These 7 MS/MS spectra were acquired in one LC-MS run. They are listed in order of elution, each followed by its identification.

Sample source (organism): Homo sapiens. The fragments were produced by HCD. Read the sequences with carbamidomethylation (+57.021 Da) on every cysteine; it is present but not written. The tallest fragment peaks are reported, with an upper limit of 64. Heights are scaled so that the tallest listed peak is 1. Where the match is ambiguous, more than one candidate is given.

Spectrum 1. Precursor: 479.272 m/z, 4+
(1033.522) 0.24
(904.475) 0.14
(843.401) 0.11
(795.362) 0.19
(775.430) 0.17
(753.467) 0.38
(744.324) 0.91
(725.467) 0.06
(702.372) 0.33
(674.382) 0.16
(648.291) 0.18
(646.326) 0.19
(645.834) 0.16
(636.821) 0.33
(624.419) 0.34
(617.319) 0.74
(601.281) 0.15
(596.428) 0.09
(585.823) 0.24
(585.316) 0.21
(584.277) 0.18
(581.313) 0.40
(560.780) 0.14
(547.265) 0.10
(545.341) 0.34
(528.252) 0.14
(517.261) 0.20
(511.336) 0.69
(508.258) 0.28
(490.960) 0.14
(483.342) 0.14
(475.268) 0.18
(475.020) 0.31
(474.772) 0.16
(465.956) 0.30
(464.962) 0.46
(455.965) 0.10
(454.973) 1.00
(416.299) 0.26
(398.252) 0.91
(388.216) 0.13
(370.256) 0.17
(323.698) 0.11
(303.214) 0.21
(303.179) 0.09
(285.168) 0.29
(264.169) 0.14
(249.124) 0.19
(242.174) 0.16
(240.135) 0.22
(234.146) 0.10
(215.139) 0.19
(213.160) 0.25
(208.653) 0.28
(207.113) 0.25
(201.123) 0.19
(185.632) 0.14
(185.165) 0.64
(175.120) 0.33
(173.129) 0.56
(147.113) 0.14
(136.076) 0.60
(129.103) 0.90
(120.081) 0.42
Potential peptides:
1. RQIILEKEETEELKR	0.99
Theoretical neutral mass: 1913.0582 Da
Organism: Homo sapiens
Order not fixed by the main ion series: R1-Q2
Peak labels: 398.252 b3, 511.336 b4, 581.313 y9++, 753.467 b6, 545.341 y4, 624.419 b5, 175.120 y1, 702.372 y11++, 636.821 y10-H2O++, 475.020 parent-NH3++++, 285.168 b2, 208.653 y3++, 508.258 y8-H2O++, 416.299 y3, 1033.522 y8, 303.214 y2, 517.261 y8++, 475.268 parent-NH3++++ 13C, 775.430 y6, 370.256 a3, 645.834 y10++, 674.382 y5, 474.772 parent-H2O++++, 904.475 y7, 483.342 a4, 264.169 y4-H2O++, 388.216 y6++, 596.428 a5, 725.467 a6

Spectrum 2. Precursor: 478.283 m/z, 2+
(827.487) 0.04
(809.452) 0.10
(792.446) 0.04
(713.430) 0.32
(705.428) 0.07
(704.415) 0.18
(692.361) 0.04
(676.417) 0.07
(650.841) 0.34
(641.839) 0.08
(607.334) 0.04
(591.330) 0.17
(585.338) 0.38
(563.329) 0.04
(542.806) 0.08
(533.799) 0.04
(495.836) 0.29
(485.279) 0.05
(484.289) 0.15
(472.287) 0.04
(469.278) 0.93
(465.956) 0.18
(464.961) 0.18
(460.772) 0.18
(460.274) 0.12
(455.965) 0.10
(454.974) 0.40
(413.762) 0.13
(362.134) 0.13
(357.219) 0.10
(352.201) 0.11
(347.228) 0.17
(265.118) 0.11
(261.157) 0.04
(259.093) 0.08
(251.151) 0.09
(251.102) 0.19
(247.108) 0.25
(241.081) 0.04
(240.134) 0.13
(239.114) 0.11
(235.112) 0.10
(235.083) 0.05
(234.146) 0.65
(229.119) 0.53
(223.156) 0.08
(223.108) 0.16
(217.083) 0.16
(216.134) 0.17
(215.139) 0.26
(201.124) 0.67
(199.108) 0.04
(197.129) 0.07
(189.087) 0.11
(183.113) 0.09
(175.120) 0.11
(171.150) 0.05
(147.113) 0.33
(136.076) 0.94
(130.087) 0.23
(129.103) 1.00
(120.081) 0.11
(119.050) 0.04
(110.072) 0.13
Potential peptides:
1. ELKTHISK	0.99
Theoretical neutral mass: 954.5498 Da
Organism: Homo sapiens
Order not fixed by the main ion series: none
Peak labels: 129.103 y1-H2O, 469.278 parent-H2O++, 234.146 y2, 585.338 y5, 147.113 y1, 713.430 y6, 215.139 a2, 130.087 y1-NH3, 704.415 b6-H2O, 347.228 y3, 216.134 y2-H2O, 591.330 b5-H2O, 484.289 y4, 110.072 imm. H, 413.762 y7++, 352.201 int THI, 809.452 b7, 357.219 y6++

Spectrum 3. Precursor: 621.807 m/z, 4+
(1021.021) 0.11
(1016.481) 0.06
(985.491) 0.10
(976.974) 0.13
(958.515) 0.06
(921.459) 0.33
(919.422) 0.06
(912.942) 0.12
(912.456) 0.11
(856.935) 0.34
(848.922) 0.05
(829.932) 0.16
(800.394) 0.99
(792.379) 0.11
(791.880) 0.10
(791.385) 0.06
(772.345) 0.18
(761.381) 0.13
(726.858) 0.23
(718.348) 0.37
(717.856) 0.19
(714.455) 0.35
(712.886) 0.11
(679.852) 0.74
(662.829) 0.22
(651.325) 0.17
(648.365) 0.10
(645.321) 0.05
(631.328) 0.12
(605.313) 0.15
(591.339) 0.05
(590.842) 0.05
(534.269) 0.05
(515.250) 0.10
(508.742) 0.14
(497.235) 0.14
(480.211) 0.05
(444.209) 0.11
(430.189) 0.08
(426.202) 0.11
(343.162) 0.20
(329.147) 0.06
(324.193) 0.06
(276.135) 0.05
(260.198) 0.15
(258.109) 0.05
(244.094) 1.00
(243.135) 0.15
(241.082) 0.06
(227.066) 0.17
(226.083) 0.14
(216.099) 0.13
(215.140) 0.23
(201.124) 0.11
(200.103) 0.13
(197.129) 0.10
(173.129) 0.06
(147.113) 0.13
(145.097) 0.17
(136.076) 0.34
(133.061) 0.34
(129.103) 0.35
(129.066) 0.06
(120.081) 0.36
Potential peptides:
1. DQVTAQEIFQDNHEDGPTAKKL	0.99
Theoretical neutral mass: 2483.1928 Da
Organism: Homo sapiens
Order not fixed by the main ion series: D1-Q2, N12-H13, E14-D15, G16-K20, K21-L22
Peak labels: 244.094 b2, 800.394 y14++, 718.348 y13-NH3++, 120.081 imm. F, 714.455 y7, 856.935 y15++, 921.459 y16++, 215.140 int EI-CO, 726.858 y13++, 662.829 y12++, 343.162 b3, 717.856 y13-H2O++, 772.345 b7, 227.066 b2-NH3, 260.198 y2, 605.313 y11++, 243.135 int EI, 497.235 b5-H2O, 226.083 b2-H2O, 200.103 int AQ, 976.974 y17-NH3++, 216.099 a2, 912.942 y16-NH3++, 444.209 b4, 426.202 b4-H2O, 792.379 y14-NH3++ 13C, 912.456 y16-H2O++, 1021.021 y18++, 201.124 int VT, 985.491 y17++, 791.880 y14-NH3++, 515.250 b5, 791.385 y14-H2O++, 173.129 int VT-CO, 329.147 int AQE, 958.515 y9, 276.135 int FQ, 258.109 int QE

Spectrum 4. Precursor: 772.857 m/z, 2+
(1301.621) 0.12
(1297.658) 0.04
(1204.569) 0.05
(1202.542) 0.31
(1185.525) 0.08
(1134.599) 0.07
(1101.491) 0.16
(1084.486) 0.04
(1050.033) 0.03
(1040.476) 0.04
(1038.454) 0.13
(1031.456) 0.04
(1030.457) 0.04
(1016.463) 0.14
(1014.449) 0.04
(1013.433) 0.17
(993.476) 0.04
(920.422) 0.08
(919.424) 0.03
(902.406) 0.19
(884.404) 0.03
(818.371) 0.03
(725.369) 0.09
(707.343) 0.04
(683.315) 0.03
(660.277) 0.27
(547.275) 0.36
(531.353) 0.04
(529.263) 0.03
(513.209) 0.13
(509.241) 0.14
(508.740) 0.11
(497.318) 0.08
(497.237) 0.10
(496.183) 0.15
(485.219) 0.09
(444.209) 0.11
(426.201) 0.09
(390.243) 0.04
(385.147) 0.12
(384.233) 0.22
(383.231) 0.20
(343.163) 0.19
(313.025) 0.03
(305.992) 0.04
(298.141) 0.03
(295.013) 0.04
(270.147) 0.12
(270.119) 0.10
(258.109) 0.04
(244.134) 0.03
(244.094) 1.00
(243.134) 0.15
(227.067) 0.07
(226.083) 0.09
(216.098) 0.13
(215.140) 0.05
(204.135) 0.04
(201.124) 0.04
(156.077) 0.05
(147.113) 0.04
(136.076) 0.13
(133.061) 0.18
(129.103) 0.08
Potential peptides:
1. DQVTAQEIFQDNH	0.99
Theoretical neutral mass: 1543.6903 Da
Organism: Homo sapiens
Order not fixed by the main ion series: D1-Q2, E7-I8
Peak labels: 244.094 b2, 1202.542 y10, 660.277 y5, 343.163 b3, 902.406 y7, 1013.433 y8-NH3, 1101.491 y9, 496.183 y4-NH3, 243.134 int EI, 216.098 a2, 513.209 y4, 1301.621 y11, 385.147 y3, 444.209 b4, 270.119 y2, 497.237 b5-H2O, 426.201 b4-H2O, 226.083 b2-H2O, 1185.525 y10-NH3, 227.067 b2-NH3, 215.140 int EI-CO, 156.077 y1, 201.124 int VT, 1084.486 y9-NH3, 1031.456 y8 13C, 258.109 int QE, 1030.457 y8, 884.404 y7-H2O

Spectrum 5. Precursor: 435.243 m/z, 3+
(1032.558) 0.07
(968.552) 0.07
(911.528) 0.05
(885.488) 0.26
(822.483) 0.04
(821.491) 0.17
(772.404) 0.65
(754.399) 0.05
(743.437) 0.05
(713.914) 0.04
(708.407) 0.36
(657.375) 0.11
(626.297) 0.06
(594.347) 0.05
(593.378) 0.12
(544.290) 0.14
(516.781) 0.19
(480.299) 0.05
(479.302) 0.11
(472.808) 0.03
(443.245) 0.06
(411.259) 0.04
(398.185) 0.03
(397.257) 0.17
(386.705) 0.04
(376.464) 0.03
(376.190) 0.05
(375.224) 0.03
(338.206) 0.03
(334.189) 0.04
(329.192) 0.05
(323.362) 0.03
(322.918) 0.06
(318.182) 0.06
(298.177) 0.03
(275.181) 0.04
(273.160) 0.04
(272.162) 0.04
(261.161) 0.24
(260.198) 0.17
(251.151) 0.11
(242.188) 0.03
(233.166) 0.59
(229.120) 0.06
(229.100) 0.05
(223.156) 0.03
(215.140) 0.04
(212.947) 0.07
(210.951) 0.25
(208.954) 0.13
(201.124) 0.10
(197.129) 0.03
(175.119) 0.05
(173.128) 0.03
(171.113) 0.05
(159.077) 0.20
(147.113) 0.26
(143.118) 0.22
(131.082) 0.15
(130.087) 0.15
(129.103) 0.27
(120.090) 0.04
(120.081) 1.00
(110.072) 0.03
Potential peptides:
1. TGIFLDLM(ox)HLK	0.99
Theoretical neutral mass: 1302.7006 Da
Organism: Homo sapiens
Order not fixed by the main ion series: T1-G2
Peak labels: 120.081 imm. F, 772.404 y6, 233.166 int IF-CO, 708.407 y6-CH4SO, 129.103 y1-H2O, 147.113 y1, 885.488 y7, 261.161 int IF, 143.118 int GI-CO, 159.077 b2, 516.781 y8++, 397.257 y3, 260.198 y2, 821.491 y7-CH4SO, 130.087 y1-NH3, 131.082 a2, 544.290 y4, 593.378 y5-CH4SO, 657.375 y5, 251.151 int HL, 201.124 int LD-CO, 968.552 y8-CH4SO, 1032.558 y8, 229.120 int LD, 443.245 y7++, 318.182 int GIF, 171.113 int GI, 329.192 y5++, 376.190 int FLD, 754.399 y6-H2O, 272.162 b3, 386.705 y6++, 110.072 imm. H, 398.185 int LM(ox)H, 242.188 y2-H2O, 223.156 int HL-CO

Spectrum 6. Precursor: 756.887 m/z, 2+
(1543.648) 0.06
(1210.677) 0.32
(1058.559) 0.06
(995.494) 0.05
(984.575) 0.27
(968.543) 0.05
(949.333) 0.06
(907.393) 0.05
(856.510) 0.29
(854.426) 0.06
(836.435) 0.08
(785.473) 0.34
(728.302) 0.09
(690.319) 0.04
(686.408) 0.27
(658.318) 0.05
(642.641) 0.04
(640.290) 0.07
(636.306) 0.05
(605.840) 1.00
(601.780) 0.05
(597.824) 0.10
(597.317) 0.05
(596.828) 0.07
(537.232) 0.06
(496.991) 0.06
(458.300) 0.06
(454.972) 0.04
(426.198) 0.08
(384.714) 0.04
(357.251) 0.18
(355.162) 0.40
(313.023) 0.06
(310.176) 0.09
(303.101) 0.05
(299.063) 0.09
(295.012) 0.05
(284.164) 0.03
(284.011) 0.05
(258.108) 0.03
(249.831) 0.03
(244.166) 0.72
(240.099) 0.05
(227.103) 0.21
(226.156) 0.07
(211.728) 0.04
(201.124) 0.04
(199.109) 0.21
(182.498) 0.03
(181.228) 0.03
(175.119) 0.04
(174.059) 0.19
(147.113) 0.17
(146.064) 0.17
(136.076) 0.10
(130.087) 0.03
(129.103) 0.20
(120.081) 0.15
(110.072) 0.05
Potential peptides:
1. (ac)-MEPEQAVDLTLPK	0.99
Theoretical neutral mass: 1511.7541 Da
Organism: Homo sapiens
Order not fixed by the main ion series: P3-E4, D8-L9
Peak labels: 605.840 y11++, 244.166 y2, 355.162 int PEQ, 785.473 y7, 1210.677 y11, 856.510 y8, 686.408 y6, 984.575 y9, 199.109 int EP-CO, 227.103 int EP, 129.103 y1-H2O, 174.059 b1, 357.251 y3, 147.113 y1, 146.064 a1, 728.302 b6, 426.198 int PEQA, 596.828 y11-H2O++, 226.156 y2-H2O, 458.300 y4, 303.101 b2, 597.317 y11-NH3++, 240.099 int EQ-H2O, 258.108 int EQ, 130.087 y1-NH3

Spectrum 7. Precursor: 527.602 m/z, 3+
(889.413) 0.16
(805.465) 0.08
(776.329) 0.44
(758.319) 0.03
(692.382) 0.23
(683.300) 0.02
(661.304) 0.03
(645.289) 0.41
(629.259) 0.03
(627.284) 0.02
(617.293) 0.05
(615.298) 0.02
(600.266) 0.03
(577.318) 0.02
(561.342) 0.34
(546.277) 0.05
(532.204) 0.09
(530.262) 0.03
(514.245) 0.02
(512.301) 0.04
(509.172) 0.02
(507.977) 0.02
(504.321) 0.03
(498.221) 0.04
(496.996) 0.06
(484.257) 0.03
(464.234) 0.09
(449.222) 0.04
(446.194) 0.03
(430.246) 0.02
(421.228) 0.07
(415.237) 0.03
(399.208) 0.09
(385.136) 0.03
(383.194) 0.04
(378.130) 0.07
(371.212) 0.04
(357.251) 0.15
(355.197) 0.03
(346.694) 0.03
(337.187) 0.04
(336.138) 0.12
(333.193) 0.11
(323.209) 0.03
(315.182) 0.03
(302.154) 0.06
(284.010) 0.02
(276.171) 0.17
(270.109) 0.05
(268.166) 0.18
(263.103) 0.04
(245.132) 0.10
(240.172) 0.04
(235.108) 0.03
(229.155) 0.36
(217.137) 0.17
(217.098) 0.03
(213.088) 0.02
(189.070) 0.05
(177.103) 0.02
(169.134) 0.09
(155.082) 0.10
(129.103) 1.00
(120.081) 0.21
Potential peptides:
1. FDDPGLMLMGFKPL	0.99
Theoretical neutral mass: 1579.7779 Da
Organism: Homo sapiens
Order not fixed by the main ion series: F1-D2, P4-G5, P13-L14
Peak labels: 776.329 b7, 645.289 b6, 229.155 y2, 561.342 y5, 692.382 y6, 120.081 imm. F, 268.166 int PGL, 217.137 int LM-CO, 276.171 int FK, 889.413 b8, 357.251 y3, 336.138 int MGF, 333.193 int GFK, 155.082 int PG, 245.132 int LM, 399.208 int PGLM, 464.234 int MGFK, 532.204 b5, 805.465 y7, 378.130 b3, 302.154 int GLM, 270.109 int DPG, 617.293 a6, 189.070 int MG, 449.222 int LMGF, 263.103 b2, 383.194 int DPGL, 504.321 y4, 346.694 y6++, 758.319 b7-H2O, 385.136 int DDPG, 415.237 int GLML, 235.108 a2, 627.284 b6-H2O, 430.246 int GFKP, 213.088 int DP